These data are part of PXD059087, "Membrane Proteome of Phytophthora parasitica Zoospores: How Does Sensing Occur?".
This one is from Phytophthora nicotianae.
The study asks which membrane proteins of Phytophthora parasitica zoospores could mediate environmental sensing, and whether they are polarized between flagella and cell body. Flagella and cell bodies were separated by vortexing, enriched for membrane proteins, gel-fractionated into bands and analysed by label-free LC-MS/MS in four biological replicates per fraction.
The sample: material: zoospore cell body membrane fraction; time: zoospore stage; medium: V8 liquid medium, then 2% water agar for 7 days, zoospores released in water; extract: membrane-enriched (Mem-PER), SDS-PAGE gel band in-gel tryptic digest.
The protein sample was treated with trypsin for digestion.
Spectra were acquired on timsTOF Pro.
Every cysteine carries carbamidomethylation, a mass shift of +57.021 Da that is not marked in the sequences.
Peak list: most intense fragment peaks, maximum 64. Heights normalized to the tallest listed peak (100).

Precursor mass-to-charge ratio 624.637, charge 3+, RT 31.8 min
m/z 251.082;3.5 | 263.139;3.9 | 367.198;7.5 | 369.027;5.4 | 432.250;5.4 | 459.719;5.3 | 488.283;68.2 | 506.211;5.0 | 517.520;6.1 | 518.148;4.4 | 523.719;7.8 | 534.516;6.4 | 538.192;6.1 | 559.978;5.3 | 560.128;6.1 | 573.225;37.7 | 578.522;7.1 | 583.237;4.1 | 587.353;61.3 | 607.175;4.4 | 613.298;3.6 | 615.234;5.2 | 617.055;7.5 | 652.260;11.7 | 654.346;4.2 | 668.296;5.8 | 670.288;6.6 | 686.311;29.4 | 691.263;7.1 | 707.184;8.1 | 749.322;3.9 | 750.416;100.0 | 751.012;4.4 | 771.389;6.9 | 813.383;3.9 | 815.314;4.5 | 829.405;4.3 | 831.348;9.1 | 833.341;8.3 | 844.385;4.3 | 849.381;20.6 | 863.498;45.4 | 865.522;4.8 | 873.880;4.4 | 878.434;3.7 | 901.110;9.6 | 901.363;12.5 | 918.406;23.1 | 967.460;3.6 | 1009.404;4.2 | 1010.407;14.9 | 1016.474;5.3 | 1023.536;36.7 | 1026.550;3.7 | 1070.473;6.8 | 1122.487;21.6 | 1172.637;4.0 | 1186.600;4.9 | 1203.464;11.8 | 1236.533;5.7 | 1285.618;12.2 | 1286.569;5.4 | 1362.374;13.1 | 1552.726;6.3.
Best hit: DTNNQLYCIYVGVGQK
Assignment confidence: 99%
Monoisotopic mass: 1870.8883 Da; Cleavages seen: 8 of 15; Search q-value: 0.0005; Protein: ATP synthase subunit alpha (atp1, A0A222AK68); Protein's organism: Phytophthora nicotianae; Residues whose order the peaks leave open: D1-N3, N4-Q5, G12-K16
Annotation:
m/z 251.082;3.5 [n/a] | 263.139;3.9 [internal YV] | 367.198;7.5 [y7-NH3²⁺] | 369.027;5.4 [n/a] | 432.250;5.4 [y8²⁺] | 459.719;5.3 [n/a] | 488.283;68.2 [y5] | 506.211;5.0 [n/a] | 517.520;6.1 [n/a] | 518.148;4.4 [n/a] | 523.719;7.8 [n/a] | 534.516;6.4 [n/a] | 538.192;6.1 [n/a] | 559.978;5.3 [n/a] | 560.128;6.1 [n/a] | 573.225;37.7 [b5] | 578.522;7.1 [n/a] | 583.237;4.1 [n/a] | 587.353;61.3 [y6] | 607.175;4.4 [n/a] | 613.298;3.6 [n/a] | 615.234;5.2 [n/a] | 617.055;7.5 [n/a] | 652.260;11.7 [n/a] | 654.346;4.2 [n/a] | 668.296;5.8 [b6-H2O] | 670.288;6.6 [n/a] | 686.311;29.4 [b6] | 691.263;7.1 [n/a] | 707.184;8.1 [n/a] | 749.322;3.9 [n/a] | 750.416;100.0 [y7] | 751.012;4.4 [n/a] | 771.389;6.9 [y13²⁺] | 813.383;3.9 [n/a] | 815.314;4.5 [n/a] | 829.405;4.3 [n/a] | 831.348;9.1 [n/a] | 833.341;8.3 [n/a] | 844.385;4.3 [n/a] | 849.381;20.6 [b7] | 863.498;45.4 [y8] | 865.522;4.8 [n/a] | 873.880;4.4 [n/a] | 878.434;3.7 [n/a] | 901.110;9.6 [n/a] | 901.363;12.5 [n/a] | 918.406;23.1 [n/a] | 967.460;3.6 [n/a] | 1009.404;4.2 [b8] | 1010.407;14.9 [n/a] | 1016.474;5.3 [n/a] | 1023.536;36.7 [y9] | 1026.550;3.7 [n/a] | 1070.473;6.8 [n/a] | 1122.487;21.6 [b9] | 1172.637;4.0 [n/a] | 1186.600;4.9 [y10] | 1203.464;11.8 [n/a] | 1236.533;5.7 [n/a] | 1285.618;12.2 [n/a] | 1286.569;5.4 [n/a] | 1362.374;13.1 [n/a] | 1552.726;6.3 [n/a].